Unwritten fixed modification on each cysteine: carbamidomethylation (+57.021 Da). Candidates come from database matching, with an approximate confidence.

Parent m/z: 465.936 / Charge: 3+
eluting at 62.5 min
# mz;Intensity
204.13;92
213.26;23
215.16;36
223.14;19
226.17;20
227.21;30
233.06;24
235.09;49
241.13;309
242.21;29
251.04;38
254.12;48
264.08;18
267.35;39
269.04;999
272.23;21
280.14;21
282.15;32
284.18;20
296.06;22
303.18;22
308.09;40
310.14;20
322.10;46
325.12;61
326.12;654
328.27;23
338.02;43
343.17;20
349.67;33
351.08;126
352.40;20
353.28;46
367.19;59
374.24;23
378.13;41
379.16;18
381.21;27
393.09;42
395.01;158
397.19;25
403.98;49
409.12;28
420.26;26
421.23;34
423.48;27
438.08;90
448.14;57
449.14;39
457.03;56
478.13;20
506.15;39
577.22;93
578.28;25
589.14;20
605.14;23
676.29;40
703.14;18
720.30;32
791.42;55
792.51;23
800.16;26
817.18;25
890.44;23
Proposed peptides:
#1 ALSAYVDVLLFGK, 90%
Bond coverage: 6 of 12
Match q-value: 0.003
Protein match: Uncharacterized lipoprotein YcdA (ycdA, O34538)
Location: 177-189
Species: Bacillus subtilis
Neutral mass: 1394.786 Da
Peak assignments:
204.13	y2
325.12	b4-H2O
326.12	b4-NH3
351.08	y3
506.15	b5
577.22	y5
578.28	y5 iso1
605.14	b6
676.29	y6
720.30	b7
791.42	y7
792.51	y7 iso1
890.44	y8

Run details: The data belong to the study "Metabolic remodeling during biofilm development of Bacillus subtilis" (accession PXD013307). Organism of origin: Bacillus subtilis subsp. subtilis NCIB 3610 = ATCC 6051 = DSM 10. Sample details: strain: NCIB 3610; material: pellicle biofilm cells; time: 32 h. The sample was digested using trypsin. Fragmentation method: HCD. Fragment tolerance: 0.5 m/z.